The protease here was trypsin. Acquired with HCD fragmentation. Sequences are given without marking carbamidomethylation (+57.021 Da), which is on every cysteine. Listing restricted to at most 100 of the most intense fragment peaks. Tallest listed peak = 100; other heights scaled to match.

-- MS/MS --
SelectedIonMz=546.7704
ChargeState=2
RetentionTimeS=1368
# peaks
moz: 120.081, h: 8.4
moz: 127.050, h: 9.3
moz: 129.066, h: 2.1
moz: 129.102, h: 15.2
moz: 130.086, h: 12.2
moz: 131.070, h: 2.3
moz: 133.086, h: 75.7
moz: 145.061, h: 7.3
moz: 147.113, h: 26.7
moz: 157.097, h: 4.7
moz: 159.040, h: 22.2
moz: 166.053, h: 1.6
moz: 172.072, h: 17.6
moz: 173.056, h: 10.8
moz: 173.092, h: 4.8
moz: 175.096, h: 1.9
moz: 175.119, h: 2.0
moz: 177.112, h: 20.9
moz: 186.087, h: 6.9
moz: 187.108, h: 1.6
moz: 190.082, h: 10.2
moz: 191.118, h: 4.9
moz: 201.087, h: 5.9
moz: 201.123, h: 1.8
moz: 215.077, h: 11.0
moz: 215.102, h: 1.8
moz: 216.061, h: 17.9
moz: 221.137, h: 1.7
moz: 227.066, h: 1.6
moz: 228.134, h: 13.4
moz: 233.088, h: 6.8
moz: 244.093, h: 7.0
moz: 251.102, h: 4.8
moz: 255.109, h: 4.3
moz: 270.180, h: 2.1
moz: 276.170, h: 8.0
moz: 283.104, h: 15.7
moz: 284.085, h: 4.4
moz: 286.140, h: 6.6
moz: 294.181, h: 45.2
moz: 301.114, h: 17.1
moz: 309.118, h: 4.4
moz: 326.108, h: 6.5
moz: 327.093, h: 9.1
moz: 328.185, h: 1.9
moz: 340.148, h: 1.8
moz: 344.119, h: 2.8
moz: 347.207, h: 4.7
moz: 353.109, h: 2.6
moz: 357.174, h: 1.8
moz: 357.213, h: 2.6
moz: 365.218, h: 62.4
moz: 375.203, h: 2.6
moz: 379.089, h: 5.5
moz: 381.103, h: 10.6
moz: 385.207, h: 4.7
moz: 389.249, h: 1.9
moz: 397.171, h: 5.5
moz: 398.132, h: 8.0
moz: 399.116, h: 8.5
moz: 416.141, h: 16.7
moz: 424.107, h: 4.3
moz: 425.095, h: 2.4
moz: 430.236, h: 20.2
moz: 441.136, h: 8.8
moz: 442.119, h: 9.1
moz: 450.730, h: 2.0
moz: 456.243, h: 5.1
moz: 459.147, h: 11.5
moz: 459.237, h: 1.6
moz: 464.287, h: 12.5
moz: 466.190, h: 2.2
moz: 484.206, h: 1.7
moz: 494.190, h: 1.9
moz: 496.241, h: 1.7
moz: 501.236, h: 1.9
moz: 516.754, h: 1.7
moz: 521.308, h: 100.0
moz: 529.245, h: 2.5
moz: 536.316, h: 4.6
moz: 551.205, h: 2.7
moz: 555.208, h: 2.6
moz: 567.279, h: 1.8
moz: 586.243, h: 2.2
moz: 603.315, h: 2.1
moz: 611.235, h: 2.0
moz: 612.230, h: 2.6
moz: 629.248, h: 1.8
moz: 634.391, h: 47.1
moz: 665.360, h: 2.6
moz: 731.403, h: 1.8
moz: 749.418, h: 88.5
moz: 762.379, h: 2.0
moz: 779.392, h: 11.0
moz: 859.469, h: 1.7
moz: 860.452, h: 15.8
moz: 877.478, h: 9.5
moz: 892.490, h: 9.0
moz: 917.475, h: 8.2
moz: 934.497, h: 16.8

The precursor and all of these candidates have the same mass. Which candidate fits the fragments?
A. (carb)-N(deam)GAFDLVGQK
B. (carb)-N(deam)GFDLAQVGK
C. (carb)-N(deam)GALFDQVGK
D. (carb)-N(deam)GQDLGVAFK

(carb)-N(deam)GQDLGVAFK, candidate D.

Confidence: 99%
Fragment ions: 521.308 y5, 749.418 y7, 365.218 y3, 634.391 y6, 294.181 y2, 147.113 y1, 159.040 b1, 430.236 y8-H2O 2+, 216.061 b2, 301.114 internal GQD, 934.497 y9, 860.452 y8-NH3, 129.102 y1-H2O, 228.134 internal GVA, 464.287 y4, 130.086 y1-NH3, 459.147 b4, 877.478 y8, 442.119 b4-NH3, 327.093 b3-NH3, 441.136 b4-H2O, 120.081 imm(F), 917.475 y9-NH3, 276.170 y2-H2O, 244.093 internal QD, 186.087 internal GQ, 286.140 internal DLG, 326.108 b3-H2O, 385.207 internal DLGV, 347.207 y3-H2O, 157.097 internal GV, 344.119 b3, 555.208 b5-NH3, 612.230 b6-NH3, 375.203 internal GVAF, 270.180 internal LGV, 611.235 b6-H2O, 629.248 b6, 731.403 y7-H2O, 357.174 internal QDL, 859.469 y8-H2O, 459.237 y9-NH3 2+